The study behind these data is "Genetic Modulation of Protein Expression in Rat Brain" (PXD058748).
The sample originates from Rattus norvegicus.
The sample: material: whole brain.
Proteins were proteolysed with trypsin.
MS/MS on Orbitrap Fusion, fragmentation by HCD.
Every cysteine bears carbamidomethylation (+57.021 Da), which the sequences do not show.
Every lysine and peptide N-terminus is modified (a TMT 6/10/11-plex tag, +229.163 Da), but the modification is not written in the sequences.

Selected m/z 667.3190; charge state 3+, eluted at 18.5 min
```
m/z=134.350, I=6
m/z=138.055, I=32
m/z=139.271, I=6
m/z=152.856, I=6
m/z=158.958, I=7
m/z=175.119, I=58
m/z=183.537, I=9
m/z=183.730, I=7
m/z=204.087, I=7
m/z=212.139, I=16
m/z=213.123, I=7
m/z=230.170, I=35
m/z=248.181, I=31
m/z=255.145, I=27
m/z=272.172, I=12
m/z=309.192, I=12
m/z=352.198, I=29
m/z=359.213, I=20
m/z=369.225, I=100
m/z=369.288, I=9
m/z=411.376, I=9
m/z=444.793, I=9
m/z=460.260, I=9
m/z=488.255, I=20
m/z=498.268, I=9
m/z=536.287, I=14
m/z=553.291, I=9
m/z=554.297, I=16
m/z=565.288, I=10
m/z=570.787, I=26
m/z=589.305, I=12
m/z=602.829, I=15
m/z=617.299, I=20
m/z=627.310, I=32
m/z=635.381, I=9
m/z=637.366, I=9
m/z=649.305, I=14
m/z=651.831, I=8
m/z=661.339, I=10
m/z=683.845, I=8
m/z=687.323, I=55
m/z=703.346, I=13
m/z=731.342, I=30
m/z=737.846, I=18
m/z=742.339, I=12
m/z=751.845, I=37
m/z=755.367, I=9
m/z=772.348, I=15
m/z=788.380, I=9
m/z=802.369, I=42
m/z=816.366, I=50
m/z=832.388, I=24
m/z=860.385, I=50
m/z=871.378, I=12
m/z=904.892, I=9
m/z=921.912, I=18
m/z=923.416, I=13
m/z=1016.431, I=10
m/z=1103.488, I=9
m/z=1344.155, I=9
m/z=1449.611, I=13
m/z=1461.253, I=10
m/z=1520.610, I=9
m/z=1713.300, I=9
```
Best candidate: EEENEIREDEEPPR (prob. 0.99)
Mods: only the fixed ones | Elemental formula: C79[13C]4H131N22[15N]O34 | Error: +0.9 ppm | Intensity explained: 59% | Bonds covered: 12 of 13 | Neutral mass: 1998.935 Da
What each peak is: 175.119 -> y1; 272.172 -> y2; 369.225 -> y3; 498.268 -> y4; 627.310 -> y5; 742.339 -> y6; 871.378 -> y7; 570.787 -> y9^2; 359.213 -> b1; 488.255 -> b2; 617.299 -> b3; 731.342 -> b4; 860.385 -> b5; 565.288 -> b7^2; 687.323 -> b9^2; 751.845 -> b10^2; 816.366 -> b11^2; 255.145 -> y2-NH3; 352.198 -> y3-NH3; 460.260 -> a2; 589.305 -> a3; 703.346 -> a4; 832.388 -> a5; 230.170 -> whole tag